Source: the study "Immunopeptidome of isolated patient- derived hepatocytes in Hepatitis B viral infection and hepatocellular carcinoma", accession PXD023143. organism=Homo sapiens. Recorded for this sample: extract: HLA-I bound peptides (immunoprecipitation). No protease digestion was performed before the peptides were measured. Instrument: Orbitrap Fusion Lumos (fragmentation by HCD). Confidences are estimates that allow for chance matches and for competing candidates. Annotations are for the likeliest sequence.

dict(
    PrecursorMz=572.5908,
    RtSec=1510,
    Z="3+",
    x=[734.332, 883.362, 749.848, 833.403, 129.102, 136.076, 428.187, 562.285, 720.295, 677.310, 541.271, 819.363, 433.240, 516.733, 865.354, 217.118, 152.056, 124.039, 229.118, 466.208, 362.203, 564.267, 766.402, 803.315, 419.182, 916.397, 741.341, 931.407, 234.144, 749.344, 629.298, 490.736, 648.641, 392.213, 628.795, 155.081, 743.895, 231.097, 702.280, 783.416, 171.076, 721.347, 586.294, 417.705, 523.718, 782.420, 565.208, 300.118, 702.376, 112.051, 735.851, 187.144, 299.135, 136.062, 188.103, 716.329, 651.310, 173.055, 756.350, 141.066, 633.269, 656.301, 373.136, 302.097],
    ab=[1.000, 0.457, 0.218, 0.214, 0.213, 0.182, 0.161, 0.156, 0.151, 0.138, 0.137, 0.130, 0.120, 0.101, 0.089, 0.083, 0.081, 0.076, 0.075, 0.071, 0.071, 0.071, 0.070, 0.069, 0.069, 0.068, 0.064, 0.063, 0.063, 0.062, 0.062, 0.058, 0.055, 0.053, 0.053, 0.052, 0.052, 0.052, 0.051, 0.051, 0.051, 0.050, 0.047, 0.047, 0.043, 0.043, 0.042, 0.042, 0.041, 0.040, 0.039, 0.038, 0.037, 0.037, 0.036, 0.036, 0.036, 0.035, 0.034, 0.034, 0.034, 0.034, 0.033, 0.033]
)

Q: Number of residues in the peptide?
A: Peptide length = 16 residues.

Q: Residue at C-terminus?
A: That is lysine (K).

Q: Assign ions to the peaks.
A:
ion	m/z
y2	234.144
y3	362.203
y4	433.240
y5	562.285
y6	677.310
y7	734.332
y8	833.403
y14^2	756.350
b6	633.269
b7	720.295
b8	883.362
y1-H2O	129.102
y2-NH3	217.118
y7-H2O	716.329
b2-CH4SO	141.066
b7-CH4SO	656.301
b7-H2O	702.280
b8-CH4SO	819.363
b8-H2O	865.354
int GD	173.055
int GDE	302.097
int GDEA	373.136
immonium Y	136.076

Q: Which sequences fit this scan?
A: GM[+15.9949]GQKDSYVGDEAQSK (high, 99%)

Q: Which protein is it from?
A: Actin, cytoplasmic 2 (ACTG1, P63261), residues 46 to 61; it is shared, with other genes numbering 5.

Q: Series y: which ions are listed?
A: y2, y3, y4, y5, y6, y7, y8 and y14.